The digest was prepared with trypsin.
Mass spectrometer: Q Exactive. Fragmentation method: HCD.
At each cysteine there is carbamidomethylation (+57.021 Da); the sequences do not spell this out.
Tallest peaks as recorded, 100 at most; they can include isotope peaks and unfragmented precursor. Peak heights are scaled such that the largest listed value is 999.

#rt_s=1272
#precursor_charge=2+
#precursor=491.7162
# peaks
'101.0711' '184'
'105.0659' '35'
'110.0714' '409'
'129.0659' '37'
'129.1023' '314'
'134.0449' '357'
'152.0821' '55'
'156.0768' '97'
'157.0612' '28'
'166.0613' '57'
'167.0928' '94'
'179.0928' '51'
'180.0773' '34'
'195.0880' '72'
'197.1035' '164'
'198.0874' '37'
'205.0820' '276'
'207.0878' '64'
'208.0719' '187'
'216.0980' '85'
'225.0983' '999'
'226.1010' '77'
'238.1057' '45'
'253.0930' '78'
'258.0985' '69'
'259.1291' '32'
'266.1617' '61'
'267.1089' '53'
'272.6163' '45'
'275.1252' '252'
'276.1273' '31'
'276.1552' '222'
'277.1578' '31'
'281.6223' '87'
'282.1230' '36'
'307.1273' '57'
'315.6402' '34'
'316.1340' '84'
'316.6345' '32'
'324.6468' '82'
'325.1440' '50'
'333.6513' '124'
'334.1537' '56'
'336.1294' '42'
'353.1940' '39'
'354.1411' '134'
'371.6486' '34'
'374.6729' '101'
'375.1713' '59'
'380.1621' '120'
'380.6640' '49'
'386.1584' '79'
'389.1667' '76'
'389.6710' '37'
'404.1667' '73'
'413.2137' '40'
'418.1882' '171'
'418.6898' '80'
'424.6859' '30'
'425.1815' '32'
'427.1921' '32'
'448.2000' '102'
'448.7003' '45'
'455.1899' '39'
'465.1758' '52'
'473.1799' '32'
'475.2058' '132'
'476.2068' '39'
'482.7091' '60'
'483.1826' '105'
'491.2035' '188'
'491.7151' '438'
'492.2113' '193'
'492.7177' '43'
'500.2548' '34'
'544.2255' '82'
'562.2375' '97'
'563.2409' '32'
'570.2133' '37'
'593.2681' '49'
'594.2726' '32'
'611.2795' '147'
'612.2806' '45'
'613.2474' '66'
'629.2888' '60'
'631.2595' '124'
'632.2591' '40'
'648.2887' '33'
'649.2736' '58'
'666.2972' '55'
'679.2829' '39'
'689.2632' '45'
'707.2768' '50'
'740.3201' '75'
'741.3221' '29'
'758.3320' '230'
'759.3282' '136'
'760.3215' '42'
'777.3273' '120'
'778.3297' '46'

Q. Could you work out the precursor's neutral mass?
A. That works out to 981.418 Da: (m/z − 1.00728) × 2.

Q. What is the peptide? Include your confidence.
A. SHEESHKE (very strong, 99%)

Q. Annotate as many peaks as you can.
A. 276.1552 (y2) | 413.2137 (y3) | 629.2888 (y5) | 758.3320 (y6) | 448.2000 (y7^2) | 225.0983 (b2) | 354.1411 (b3) | 483.1826 (b4) | 570.2133 (b5) | 707.2768 (b6) | 418.1882 (b7^2) | 259.1291 (y2-NH3) | 611.2795 (y5-H2O) | 740.3201 (y6-H2O) | 207.0878 (b2-H2O) | 336.1294 (b3-H2O) | 465.1758 (b4-H2O) | 689.2632 (b6-H2O) | 197.1035 (a2) | 455.1899 (a4) | 679.2829 (a6) | 482.7091 (prec-H2O^2) | 491.7151 (prec^2) | 353.1940 (int(SHK)) | 110.0714 (immonium H) | 226.1010 (b2 M+1) | 277.1578 (y2 M+1) | 418.6898 (b7^2 M+1) | 448.7003 (y7^2 M+1) | 612.2806 (y5-H2O M+1) | 741.3221 (y6-H2O M+1)